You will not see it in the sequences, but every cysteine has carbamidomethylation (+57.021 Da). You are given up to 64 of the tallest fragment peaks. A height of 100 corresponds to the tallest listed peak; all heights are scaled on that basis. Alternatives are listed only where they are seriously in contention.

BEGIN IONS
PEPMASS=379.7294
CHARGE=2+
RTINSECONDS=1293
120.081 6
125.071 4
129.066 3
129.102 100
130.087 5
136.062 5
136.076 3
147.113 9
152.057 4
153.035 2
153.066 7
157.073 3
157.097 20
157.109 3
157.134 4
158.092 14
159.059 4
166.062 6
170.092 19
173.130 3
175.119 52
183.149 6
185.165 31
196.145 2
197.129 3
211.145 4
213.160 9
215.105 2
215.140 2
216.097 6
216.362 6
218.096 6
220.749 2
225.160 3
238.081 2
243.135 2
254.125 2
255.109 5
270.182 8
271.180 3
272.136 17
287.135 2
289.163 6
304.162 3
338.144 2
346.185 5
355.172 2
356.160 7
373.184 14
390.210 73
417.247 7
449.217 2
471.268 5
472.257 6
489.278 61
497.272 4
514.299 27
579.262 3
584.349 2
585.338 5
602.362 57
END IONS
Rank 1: GVLVTNR [99%]
Elemental formula: C32H59N11O10
Calculated monoisotopic mass: 757.4446 Da
Backbone bonds with an ion: 5 of 6
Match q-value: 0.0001
Source protein: Oxidoreductase, Fe-S subunit (PMI0070, B4EU07)
Protein's organism: Proteus mirabilis
Observed mass: 757.444 Da
Residues the ladder does not order: G1-V2
Annotation: {"175.119": "y1", "289.163": "y2", "390.210": "y3", "489.278": "y4", "602.362": "y5", "157.097": "b2", "270.182": "b3", "157.109": "y1-H2O", "158.092": "y1-NH3", "272.136": "y2-NH3", "373.184": "y3-NH3", "471.268": "y4-H2O", "472.257": "y4-NH3", "585.338": "y5-NH3", "129.102": "a2", "185.165": "int. VL-CO", "213.160": "int. VL", "216.097": "int. TN"}

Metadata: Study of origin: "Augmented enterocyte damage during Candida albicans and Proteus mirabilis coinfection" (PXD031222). Species in the dataset: Candida albicans and Proteus mirabilis HI4320. Experimental condition: strain: HI4320; medium: KBM cell culture medium; treatment: none (unconditioned medium); time: 5 h. Digestion enzyme: trypsin. The mass spectrometer used for acquisition was Q Exactive HF.